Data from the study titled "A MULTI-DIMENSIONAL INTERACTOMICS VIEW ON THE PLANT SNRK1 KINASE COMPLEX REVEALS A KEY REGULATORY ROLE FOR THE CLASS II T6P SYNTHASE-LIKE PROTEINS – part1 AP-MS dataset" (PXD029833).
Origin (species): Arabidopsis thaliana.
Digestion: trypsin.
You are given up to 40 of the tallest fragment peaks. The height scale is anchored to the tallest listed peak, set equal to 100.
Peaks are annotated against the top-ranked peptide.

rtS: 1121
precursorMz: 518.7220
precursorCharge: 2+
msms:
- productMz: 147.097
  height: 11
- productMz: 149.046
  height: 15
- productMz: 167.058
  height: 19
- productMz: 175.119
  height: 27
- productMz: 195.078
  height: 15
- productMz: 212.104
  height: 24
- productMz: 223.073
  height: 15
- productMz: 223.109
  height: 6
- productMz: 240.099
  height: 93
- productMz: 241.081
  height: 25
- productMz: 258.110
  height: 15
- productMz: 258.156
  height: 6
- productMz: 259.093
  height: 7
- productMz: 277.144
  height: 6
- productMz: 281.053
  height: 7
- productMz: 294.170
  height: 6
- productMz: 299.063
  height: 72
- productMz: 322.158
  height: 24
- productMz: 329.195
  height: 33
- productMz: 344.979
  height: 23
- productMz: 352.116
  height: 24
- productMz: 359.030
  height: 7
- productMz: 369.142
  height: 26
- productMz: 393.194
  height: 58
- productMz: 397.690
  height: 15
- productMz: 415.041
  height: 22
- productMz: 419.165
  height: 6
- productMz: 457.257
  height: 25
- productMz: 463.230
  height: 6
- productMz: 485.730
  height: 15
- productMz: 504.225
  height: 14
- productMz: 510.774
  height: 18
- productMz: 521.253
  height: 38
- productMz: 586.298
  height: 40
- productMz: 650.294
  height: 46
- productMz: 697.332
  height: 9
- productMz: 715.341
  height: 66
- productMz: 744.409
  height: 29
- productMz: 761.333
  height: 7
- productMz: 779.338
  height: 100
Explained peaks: 175.119: y1, 240.099: b2-18, 241.081: b2-17, 258.110: b2, 258.156: y2-64, 259.093: int. EE, 322.158: y2, 329.195: y3-64, 369.142: b3-18, 393.194: y3, 457.257: y4-64, 504.225: y4-17, 521.253: y4, 586.298: y5-64, 650.294: y5, 715.341: y6-64, 761.333: y6-18, 779.338: y6
Match: EQEEQAM(+15.99)R
Confidence in the match: very high, 99%
PTMs: oxidation on M7
Molecular formula: C39H65N13O18S
Monoisotopic mass: 1035.4291 Da
Mass error: +0.3 ppm
Matched intensity: 64%
Backbone bonds with an ion: 6 of 7
Protein match: (thale cress) hypothetical protein (At3g52220, A0A384L4L6)
Location: 74-81
Species: Arabidopsis thaliana
Neutral mass: 1035.429 Da
Order taken from the database: E1-Q2